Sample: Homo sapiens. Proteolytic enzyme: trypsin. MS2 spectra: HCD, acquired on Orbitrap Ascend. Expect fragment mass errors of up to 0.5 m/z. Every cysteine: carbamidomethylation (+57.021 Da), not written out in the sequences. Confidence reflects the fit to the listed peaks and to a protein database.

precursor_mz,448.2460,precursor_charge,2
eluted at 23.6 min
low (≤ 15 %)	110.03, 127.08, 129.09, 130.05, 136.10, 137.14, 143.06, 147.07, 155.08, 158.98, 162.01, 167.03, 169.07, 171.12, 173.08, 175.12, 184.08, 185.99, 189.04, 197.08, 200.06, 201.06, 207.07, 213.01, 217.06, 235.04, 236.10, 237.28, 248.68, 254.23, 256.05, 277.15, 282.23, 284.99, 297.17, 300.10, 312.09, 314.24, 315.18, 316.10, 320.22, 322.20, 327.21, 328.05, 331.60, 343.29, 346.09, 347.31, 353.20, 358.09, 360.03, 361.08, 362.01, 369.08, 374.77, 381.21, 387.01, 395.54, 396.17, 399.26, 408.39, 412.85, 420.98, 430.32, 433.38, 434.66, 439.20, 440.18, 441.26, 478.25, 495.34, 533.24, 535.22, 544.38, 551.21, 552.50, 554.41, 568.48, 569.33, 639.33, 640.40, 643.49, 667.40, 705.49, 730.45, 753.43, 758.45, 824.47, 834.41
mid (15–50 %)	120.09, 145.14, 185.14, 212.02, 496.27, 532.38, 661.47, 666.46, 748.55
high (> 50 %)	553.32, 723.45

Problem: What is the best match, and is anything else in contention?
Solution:
1) ATGLGPVDR[Label:13C(6)15N(4)], probability 99%

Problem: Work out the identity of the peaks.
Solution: a2 at 145.14, b2-H2O at 155.08, b2 at 173.08, y1 at 185.14, b3-H2O at 212.02, y2 at 300.10, b4 at 343.29, y3-H2O at 381.21, y3 at 399.26, y4-H2O at 478.25, y4 at 496.27, y5 at 553.32, y5 M+1 at 554.41, y6 at 666.46, y6 M+1 at 667.40, y7 at 723.45, y8 at 824.47

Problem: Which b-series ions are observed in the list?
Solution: b2 and b4.

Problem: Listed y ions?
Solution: y1, y2, y3, y4, y5, y6, y7 and y8.

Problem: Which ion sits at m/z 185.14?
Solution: m/z 185.14: y1, the last residue (R), charge 1+.

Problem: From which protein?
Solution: Phosphoribosylformylglycinamidine synthase (PFAS, O15067), residues 110 to 118.